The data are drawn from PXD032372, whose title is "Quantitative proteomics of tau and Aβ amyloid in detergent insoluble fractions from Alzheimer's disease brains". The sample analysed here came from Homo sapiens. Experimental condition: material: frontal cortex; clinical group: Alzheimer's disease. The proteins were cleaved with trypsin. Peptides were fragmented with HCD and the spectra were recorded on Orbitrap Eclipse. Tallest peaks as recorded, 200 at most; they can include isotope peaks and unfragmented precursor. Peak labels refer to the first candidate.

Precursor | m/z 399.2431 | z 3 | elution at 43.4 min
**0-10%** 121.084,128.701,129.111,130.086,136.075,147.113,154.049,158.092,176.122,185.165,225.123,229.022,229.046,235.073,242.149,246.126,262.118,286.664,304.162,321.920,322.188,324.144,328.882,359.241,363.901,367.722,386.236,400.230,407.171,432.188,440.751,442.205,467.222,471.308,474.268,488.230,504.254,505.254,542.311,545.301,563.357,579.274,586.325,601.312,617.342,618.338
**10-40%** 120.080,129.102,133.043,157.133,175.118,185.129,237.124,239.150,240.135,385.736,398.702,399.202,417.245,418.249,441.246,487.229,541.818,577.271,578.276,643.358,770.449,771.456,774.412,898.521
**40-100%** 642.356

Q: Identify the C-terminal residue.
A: Arginine, written R.

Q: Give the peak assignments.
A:
mz,ion
175.118,y1 +R
359.241,y3 +LA
474.268,y4 +D
545.301,y5 +A
642.356,y6 +P
770.449,y7 +K
385.736,y7 2+
898.521,y8 +Q
541.818,y10 2+ +AI
185.129,b2 +LA
158.092,y1-NH3
440.751,y8-H2O 2+
441.246,y8-NH3 2+
157.133,a2
242.149,IQ internal
176.122,y1 13C
386.236,y7 2+ 13C
643.358,y6 13C
771.456,y7 13C

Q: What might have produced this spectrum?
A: LAIQKPADLAR (prob. 99%)

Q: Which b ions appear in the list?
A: b2.

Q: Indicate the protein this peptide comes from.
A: Rab3 GTPase-activating protein catalytic subunit (RAB3GAP1, Q15042), residues 768 to 778.